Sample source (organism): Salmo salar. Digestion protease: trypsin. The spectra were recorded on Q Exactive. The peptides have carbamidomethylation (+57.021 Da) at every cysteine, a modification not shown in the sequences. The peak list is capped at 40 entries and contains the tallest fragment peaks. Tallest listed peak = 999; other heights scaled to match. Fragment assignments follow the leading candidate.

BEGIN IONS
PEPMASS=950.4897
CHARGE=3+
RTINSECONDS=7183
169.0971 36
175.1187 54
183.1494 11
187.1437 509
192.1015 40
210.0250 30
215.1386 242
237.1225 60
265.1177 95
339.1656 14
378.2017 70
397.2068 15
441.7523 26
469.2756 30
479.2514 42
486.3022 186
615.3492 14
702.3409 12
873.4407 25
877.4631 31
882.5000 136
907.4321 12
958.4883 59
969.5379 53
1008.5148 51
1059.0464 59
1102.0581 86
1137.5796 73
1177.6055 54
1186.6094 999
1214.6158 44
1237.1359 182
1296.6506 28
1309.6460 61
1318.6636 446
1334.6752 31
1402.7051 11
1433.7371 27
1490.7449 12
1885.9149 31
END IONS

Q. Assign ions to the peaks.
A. 175.1187 (y1 +R) | 486.3022 (y4 +PLT) | 615.3492 (y5 +E) | 882.5000 (y8 +PGL) | 441.7523 (y8++) | 969.5379 (y9 +S) | 1334.6752 (y12 +FSM) | 1433.7371 (y13 +V) | 958.4883 (y16++ +YYR) | 1102.0581 (y19++ +STV) | 1137.5796 (y20++ +A) | 215.1386 (b2 +TI) | 378.2017 (b3 +Y) | 479.2514 (b4 +T) | 469.2756 (y4-NH3) | 1177.6055 (y21-NH3++) | 1309.6460 (y23-NH3++) | 187.1437 (a2) | 169.0971 (int(PA)) | 237.1225 (int(YT-CO)) | 265.1177 (int(YT)) | 397.2068 (int(PGLE))

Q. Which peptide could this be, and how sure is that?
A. TIYTPASTVYYRVFSMSPGLEPLTR - high